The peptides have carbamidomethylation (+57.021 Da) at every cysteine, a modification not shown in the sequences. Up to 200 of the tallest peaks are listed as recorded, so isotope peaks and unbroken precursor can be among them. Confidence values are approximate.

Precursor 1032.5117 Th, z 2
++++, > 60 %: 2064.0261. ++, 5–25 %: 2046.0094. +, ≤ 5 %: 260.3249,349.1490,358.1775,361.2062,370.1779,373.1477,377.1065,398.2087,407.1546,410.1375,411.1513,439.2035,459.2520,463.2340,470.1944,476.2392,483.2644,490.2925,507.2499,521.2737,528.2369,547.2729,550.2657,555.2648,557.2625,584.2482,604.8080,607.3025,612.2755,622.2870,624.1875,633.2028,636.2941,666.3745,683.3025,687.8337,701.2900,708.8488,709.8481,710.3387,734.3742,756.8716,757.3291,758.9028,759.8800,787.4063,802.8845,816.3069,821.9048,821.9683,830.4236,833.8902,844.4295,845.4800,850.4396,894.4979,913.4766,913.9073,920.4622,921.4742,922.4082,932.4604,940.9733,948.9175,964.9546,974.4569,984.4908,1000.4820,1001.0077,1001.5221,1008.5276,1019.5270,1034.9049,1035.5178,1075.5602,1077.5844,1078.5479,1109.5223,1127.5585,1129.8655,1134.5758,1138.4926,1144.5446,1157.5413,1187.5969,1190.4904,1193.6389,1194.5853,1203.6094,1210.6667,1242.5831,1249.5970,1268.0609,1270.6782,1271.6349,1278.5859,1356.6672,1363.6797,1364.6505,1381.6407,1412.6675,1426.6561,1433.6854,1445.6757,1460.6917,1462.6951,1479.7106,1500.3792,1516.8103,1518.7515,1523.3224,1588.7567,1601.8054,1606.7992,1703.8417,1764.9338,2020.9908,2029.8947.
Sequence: GQYISPFHDVPIYADKDV
Est. probability: 0.90
Mods: none | Calculated mass: 2063.0000 Da | Mass error: +4.3 ppm | Share of listed intensity explained: 10% | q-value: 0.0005 | Protein match: Inorganic pyrophosphatase (Ppa1, Q9D819) | Position in protein: 26-43 | Taxon: Mus musculus | Measured neutral mass: 2063.009 Da | Order not shown by the fragments: G1-Y3, I4-P6, P11-I12, K16-V18
Peak identities:
349.1490,b3
361.2062,y3
476.2392,y4
547.2729,y5
709.8481,y12 2+
710.3387,y6
920.4622,y8
964.9546,b17-H2O 2+
1001.5221,y9-H2O
1019.5270,y9
1134.5758,y10
1144.5446,b10
1271.6349,y11
1588.7567,b14

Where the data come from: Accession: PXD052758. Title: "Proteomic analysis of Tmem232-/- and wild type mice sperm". The sample was taken from Mus musculus. Experimental condition: material: sperm from caudal epididymis; time: 8 weeks old; multiplexed genotypes: Tmem232 knockout and wild type. Proteins were subjected to digestion with trypsin. Tandem mass spectra were obtained on timsTOF Pro. Note that fragments of known charge are reported as if singly charged.